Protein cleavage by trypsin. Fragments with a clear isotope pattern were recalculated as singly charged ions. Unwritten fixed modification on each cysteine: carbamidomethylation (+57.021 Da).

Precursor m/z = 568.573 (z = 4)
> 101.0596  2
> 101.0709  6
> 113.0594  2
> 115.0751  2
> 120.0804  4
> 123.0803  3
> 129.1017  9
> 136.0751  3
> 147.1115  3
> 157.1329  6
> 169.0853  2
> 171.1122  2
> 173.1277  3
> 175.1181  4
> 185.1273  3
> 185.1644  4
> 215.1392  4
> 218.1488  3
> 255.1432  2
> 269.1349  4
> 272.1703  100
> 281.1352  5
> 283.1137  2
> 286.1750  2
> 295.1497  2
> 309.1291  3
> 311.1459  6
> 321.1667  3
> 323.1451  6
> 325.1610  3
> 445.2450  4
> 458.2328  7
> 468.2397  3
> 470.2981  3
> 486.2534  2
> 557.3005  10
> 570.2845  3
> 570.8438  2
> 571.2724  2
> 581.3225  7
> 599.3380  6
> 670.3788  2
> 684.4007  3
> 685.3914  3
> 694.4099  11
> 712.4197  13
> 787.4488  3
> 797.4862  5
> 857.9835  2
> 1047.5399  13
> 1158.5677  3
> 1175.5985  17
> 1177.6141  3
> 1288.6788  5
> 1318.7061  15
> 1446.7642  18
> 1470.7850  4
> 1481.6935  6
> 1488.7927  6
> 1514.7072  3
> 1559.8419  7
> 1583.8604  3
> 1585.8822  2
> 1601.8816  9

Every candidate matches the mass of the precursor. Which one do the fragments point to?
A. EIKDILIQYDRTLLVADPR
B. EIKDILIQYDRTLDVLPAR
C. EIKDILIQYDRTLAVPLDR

Answer: A

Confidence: 0.99
Peak assignments: imm Q at 101.0709, imm Y at 136.0751, internal VA at 171.1122, y1 at 175.1181, a2 at 215.1392, y2-NH3 at 255.1432, y2 at 272.1703, y4 at 458.2328, b4-H2O at 468.2397, internal IKDI at 470.2981, b4 at 486.2534, y5 at 557.3005, b5-H2O at 581.3225, b5 at 599.3380, y6 at 670.3788, b6-H2O at 694.4099, b6 at 712.4197, b14^2 at 857.9835, y11 at 1318.7061, y12 at 1446.7642, b12-H2O at 1470.7850, b12 at 1488.7927, y13 at 1559.8419, b13-H2O at 1583.8604, b13 at 1601.8816